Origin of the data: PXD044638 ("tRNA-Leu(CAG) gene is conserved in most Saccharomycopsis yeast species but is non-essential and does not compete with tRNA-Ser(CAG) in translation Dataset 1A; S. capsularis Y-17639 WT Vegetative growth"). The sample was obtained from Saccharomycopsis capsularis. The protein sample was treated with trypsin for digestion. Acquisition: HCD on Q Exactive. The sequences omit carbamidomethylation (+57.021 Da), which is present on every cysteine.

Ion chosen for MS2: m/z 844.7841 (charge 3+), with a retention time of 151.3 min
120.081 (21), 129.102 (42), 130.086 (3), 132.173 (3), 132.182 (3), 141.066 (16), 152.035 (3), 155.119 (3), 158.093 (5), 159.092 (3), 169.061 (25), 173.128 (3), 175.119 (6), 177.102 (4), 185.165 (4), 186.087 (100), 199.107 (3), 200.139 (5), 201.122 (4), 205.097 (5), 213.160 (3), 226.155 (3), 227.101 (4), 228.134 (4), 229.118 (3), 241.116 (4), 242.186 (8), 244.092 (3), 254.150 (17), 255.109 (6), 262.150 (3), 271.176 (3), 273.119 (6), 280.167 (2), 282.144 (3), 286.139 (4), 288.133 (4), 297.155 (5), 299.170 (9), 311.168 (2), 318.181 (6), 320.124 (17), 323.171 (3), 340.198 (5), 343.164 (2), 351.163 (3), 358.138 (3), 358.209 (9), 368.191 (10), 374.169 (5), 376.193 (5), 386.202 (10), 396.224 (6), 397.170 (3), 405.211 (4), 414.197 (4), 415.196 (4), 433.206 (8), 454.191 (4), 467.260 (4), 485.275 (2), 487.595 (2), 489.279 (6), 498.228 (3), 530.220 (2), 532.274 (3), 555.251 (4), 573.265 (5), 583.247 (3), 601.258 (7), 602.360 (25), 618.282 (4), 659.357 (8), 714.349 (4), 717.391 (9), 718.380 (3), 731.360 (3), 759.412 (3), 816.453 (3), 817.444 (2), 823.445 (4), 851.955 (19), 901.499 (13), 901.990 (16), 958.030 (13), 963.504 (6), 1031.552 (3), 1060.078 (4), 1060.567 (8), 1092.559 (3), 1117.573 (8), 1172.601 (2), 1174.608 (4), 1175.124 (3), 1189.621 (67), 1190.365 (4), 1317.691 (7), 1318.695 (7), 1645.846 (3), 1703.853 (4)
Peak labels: y1 +R (175.119) | y2 +S (262.150) | y3 +N (376.193) | y4 +I (489.279) | y5 +I (602.360) | y6 +D (717.391) | y7 +V (816.453) | y9 +EF (1092.559) | y10 +P (1189.621) | y11 +K (1317.691) | y11^2 (659.357) | y13^2 +SL (759.412) | y15^2 +GA (823.445) | y16^2 +G (851.955) | y17^2 +V (901.499) | y18^2 +L (958.030) | y19^2 +F (1031.552) | y20^2 +G (1060.078) | y21^2 +D (1117.573) | b2 +AN (186.087) | b3 +I (299.170) | b4 +D (414.197) | b6 +GF (618.282) | b7 +L (731.360) | y10-NH3 (1172.601) | b2-NH3 (169.061) | b3-NH3 (282.144) | b4-NH3 (397.170) | b5-NH3 (454.191) | b6-NH3 (601.258) | b7-NH3 (714.349) | a2 (158.093) | a3 (271.176) | a4 (386.202) | int SL-CO (173.128) | int GF-CO (177.102) | int LV-CO (185.165) | int PE-CO (199.107) | int NI-CO (200.139) | int SL (201.122) | int GF (205.097) | int LV (213.160) | int KP (226.155) | int PE (227.101) | int NI (228.134) | int ID (229.118) | int LK (242.186) | int GGAS (273.119) | int IDG (286.139) | int GFL (318.181) | int DGF (320.124) | int PEF (374.169) | int IDGF (433.206) | imm. F (120.081) | y11 isotope (1318.695)
Candidate sequences:
1. ANIDGFLVGGASLKPEFVDIINSR | 99%
Formula: C114H182N30O35
Calculated monoisotopic mass: 2531.3384 Da
Precursor error: -3.1 ppm
Matched intensity: 68%